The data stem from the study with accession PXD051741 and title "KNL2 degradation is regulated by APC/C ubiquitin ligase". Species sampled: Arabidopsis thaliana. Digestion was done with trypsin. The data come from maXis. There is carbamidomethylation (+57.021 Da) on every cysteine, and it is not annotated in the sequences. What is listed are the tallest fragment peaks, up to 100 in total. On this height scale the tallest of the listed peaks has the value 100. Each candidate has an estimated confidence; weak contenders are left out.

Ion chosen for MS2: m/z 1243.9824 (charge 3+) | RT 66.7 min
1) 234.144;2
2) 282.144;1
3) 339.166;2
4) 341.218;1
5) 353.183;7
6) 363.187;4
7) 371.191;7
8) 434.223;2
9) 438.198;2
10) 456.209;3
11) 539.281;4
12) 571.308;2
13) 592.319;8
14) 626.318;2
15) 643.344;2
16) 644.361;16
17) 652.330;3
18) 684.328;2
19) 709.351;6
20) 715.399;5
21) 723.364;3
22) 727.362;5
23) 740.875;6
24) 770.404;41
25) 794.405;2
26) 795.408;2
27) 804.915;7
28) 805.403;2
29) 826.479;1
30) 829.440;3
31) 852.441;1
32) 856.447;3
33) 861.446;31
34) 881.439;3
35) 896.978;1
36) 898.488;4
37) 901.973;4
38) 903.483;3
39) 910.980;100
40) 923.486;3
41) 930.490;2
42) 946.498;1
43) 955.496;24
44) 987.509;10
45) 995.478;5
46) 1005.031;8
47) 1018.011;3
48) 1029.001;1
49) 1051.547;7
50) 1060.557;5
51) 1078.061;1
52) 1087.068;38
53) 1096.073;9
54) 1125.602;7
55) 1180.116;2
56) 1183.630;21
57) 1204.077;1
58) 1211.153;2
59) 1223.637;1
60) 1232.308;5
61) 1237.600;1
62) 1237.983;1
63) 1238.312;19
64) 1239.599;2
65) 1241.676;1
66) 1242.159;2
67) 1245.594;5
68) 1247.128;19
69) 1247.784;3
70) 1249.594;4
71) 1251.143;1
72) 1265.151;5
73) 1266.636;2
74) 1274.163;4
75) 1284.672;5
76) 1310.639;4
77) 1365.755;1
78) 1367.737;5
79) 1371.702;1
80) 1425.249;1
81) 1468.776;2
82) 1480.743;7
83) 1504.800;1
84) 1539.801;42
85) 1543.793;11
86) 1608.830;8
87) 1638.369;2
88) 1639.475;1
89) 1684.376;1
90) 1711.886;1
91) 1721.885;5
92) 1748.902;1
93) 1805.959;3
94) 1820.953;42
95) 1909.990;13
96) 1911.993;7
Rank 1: PESAAPVAASNPFAGIQLVPTTAPASTPVGTNAPLAESK 0.60; alternatively EPSAAPVAASNPFAGIQLVPTTAPASTPVGTNAPLAESK 0.15
These differ by one swap of neighbours.
Measured neutral mass: 3728.925 Da
Peaks accounted for under the best match: 234.144 -> y(2) | 341.218 -> internal QLV | 363.187 -> y(3) | 371.191 -> internal PTTA | 434.223 -> y(4) | 438.198 -> b(5)-H2O | 456.209 -> b(5) | 539.281 -> internal PTTAPA | 592.319 -> y(12)++ | 644.361 -> y(6) | 652.330 -> b(7) | 715.399 -> y(7) | 723.364 -> b(8) | 770.404 -> y(16)++ | 794.405 -> b(9) | 829.440 -> y(8) | 856.447 -> y(18)++ | 881.439 -> b(10) | 930.490 -> y(9) | 946.498 -> y(20)-H2O++ | 955.496 -> y(20)++ | 987.509 -> y(10) | 995.478 -> b(11) | 1005.031 -> y(21)++ | 1125.602 -> y(23)++ | 1183.630 -> y(12) | 1237.983 -> precursor-H2O+++ | 1238.312 -> precursor-NH3+++ | 1239.599 -> b(13) | 1284.672 -> y(13) | 1310.639 -> b(14) | 1371.702 -> y(14) | 1425.249 -> y(29)++ | 1468.776 -> y(30)++ | 1480.743 -> b(16) | 1539.801 -> y(16) | 1711.886 -> y(18) | 1721.885 -> b(18) | 1820.953 -> b(19) | 1909.990 -> y(20)